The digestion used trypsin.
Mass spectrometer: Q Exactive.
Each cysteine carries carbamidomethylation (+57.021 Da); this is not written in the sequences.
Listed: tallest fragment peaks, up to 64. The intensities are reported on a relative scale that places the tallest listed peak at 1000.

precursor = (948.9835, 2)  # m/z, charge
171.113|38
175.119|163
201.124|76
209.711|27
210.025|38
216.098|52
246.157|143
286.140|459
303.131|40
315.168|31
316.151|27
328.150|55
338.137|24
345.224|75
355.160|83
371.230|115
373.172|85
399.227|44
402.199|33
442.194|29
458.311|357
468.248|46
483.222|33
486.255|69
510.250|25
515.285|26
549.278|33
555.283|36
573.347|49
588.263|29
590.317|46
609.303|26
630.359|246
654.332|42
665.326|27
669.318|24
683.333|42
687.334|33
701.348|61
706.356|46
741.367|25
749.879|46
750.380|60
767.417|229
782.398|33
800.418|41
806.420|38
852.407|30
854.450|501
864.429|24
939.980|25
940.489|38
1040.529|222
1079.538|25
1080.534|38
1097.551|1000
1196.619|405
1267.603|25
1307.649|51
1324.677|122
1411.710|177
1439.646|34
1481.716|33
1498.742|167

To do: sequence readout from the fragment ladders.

Precursor record: m/z 948.9835 | charge 2+ | neutral mass 1895.952 Da.

In the y series, reading runs from the C-terminus and begins at water plus a proton (19.018):
y1 175.119: +156.101 = R
y2 246.157: +71.038 = A
y3 345.224: +99.067 = V
y4 458.311: +113.087 = L/I
y6 630.359: +172.048 = tentatively D + G, order unknown
y7 767.417: +137.058 = H
y8 854.450: +87.033 = S
y9 1040.529: +186.079 = W
y10 1097.551: +57.022 = G
y11 1196.619: +99.068 = V
y12 1324.677: +128.058 = Q
y13 1411.710: +87.033 = S
y14 1498.742: +87.032 = S
Beyond the last y ion, up to the whole peptide (MH+): 398.22 = an open gap

With a proton (1.007) as the starting point, the b ladder from the N-terminus reads:
b2 171.113: +170.106 = tentatively A + V, or G + L/I, order unknown
b3 286.140: +115.027 = D
b4 399.227: +113.087 = L/I
b5 486.255: +87.028 = S
b7 701.348: +215.093 = tentatively N + T, or Q + S, order unknown
b8 800.418: +99.070 = V
b 1267.603: +467.185 = an open gap
b 1439.646: +172.043 = tentatively D + G, order unknown

The steps fix [170.106]DLSSQVGWSH[172.043]LVAR, where a mass stands for residues that they leave open. Each L may be isoleucine.

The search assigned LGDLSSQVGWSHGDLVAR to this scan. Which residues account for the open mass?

- LG: calculated 170.106, observed 170.106
- GD: calculated 172.048, observed 172.043
Total: 1895.949 Da calculated, 1895.952 Da from the precursor.

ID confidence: 99%
Ions assigned: 175.119 = y1 +R, 246.157 = y2 +A, 345.224 = y3 +V, 458.311 = y4 +L, 630.359 = y6 +GD, 767.417 = y7 +H, 854.450 = y8 +S, 1040.529 = y9 +W, 1097.551 = y10 +G, 549.278 = y10²⁺, 1196.619 = y11 +V, 1324.677 = y12 +Q, 1411.710 = y13 +S, 706.356 = y13²⁺, 1498.742 = y14 +S, 749.879 = y14²⁺, 806.420 = y15²⁺ +L, 171.113 = b2 +LG, 286.140 = b3 +D, 399.227 = b4 +L, 486.255 = b5 +S, 701.348 = b7 +SQ, 800.418 = b8 +V, 1267.603 = b12, 1439.646 = b14 +GD, 1079.538 = y10-H2O, 1080.534 = y10-NH3, 1307.649 = y12-NH3, 654.332 = y12-NH3²⁺, 1481.716 = y14-NH3, 741.367 = y14-NH3²⁺, 468.248 = b5-H2O, 555.283 = b6-H2O, 683.333 = b7-H2O, 782.398 = b8-H2O, 371.230 = a4, 939.980 = precursor-H2O²⁺, 201.124 = LS internal, 216.098 = SQ internal, 303.131 = SSQ internal, 315.168 = SQV internal, 316.151 = DLS internal, 373.172 = GDLS internal, 402.199 = SSQV internal, 750.380 = y14²⁺ iso1, 940.489 = precursor-H2O²⁺ iso1